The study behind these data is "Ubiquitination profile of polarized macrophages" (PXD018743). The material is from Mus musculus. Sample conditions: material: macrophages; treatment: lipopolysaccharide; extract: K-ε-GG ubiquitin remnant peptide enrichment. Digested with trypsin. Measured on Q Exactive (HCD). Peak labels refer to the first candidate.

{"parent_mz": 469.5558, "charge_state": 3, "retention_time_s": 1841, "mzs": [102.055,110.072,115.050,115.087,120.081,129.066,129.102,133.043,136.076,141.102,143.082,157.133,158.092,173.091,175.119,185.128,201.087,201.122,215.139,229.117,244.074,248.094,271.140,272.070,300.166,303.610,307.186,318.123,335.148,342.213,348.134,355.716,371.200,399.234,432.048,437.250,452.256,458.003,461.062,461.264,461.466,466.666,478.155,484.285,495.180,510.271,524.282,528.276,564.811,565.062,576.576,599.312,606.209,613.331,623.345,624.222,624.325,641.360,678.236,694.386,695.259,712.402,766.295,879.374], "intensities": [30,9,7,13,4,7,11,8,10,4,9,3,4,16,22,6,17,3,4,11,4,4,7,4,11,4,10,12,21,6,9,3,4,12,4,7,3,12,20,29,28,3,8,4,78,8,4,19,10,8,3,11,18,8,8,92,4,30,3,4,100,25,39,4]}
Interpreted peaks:
175.119  y1
335.148  y2
495.180  y3
248.094  y3++
624.222  y4
695.259  y5
348.134  y5++
766.295  y6
879.374  y7
300.166  b2
399.234  b3
528.276  b4
641.360  b5
712.402  b6
158.092  y1-NH3
318.123  y2-NH3
478.155  y3-NH3
606.209  y4-H2O
303.610  y4-H2O++
678.236  y5-NH3
510.271  b4-H2O
623.345  b5-H2O
694.386  b6-H2O
115.087  AA-CO internal
143.082  AA internal
157.133  LA-CO internal
173.091  AE-CO internal
185.128  LA internal
201.087  AE internal
201.122  VE-CO internal
229.117  VE internal
342.213  K[+114.0429]V internal
102.055  immonium E
133.043  immonium C(cam)
Interpretation: GK[+114.0429]VELAAEC[+57.0215]C[+57.0215]R
Conf.: 99%
Also possible: -
Mods: a diglycine remnant of ubiquitin on K2, carbamidomethylation on C9 and carbamidomethylation on C10 | Monoisotopic mass: 1405.6442 Da | Precursor error: +1.0 ppm | Matched intensity: 73% | Cleavages seen: 9 of 10 | Taxon: Mus musculus | Precursor neutral mass: 1405.646 Da | Order not shown by the fragments: G1-K2